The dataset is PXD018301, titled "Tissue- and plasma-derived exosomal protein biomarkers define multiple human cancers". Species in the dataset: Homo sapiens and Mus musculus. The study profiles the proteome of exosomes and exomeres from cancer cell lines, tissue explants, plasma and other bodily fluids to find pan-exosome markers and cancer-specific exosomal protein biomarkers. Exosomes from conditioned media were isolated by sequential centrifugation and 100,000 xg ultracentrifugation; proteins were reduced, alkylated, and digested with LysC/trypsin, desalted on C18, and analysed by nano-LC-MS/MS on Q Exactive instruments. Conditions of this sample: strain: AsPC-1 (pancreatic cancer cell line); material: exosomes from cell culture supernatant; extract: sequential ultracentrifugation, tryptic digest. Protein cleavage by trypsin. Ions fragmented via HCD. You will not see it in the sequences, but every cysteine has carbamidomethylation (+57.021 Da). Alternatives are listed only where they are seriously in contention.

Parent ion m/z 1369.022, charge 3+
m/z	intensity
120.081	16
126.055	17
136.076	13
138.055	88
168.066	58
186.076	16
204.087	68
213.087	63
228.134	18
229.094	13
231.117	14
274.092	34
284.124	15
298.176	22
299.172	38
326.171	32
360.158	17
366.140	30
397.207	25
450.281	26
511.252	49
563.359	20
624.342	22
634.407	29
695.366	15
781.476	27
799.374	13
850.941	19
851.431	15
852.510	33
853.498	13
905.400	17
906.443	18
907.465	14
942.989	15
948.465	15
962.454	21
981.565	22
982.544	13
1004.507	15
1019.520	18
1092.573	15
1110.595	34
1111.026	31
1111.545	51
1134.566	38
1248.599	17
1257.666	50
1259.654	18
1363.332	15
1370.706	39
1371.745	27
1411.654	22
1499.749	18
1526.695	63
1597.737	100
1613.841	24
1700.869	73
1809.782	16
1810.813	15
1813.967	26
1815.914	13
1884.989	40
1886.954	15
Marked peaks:
  450.281 y3+ +FRK
  563.359 y4+ +I
  634.407 y5+ +A
  781.476 y6+ +F
  852.510 y7+ +A
  981.565 y8+ +E
  1110.595 y9+ +E
  1257.666 y10+ +F
  1613.841 y13+ +NEL
  1700.869 y14+ +S
  850.941 y14++
  1813.967 y15+ +I
  907.465 y15++
  1884.989 y16+ +A
  942.989 y16++
  231.117 b2+ +VM
  360.158 b3+ +E
  906.443 b7+
  1019.520 b8+ +L
  1134.566 b9+ +D
  1248.599 b10+ +N
  1411.654 b11+ +Y
  1526.695 b12+ +D
  1597.737 b13+ +A
  799.374 b13++
  1809.782 b15+ +PD
  905.400 b15++
  1111.026 b19++
  1092.573 y9-H2O+
  1363.332 p-NH3+++
  213.087 int(PD)
  228.134 int(IN)
  284.124 int(DAP)
  299.172 int(IAN)
  326.171 int(PDI)
  397.207 int(APDI)
  511.252 int(PDIAN)
  120.081 imm. F
  136.076 imm. Y
Proposed sequence: VMEYINRLDNYDAPDIANIAISNELFEEAFAIFRK (high, 99%)
PTMs: none
Formula: C186H282N46O57S
Theoretical neutral mass: 4104.0303 Da
Explained intensity: 63%
Backbone bonds with an ion: 22 of 34
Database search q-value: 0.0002
Measured neutral mass: 4104.044 Da
Residues the ladder does not order: V1-M2, Y4-R7, P14-D15, I16-I19, N23-L25, F33-K35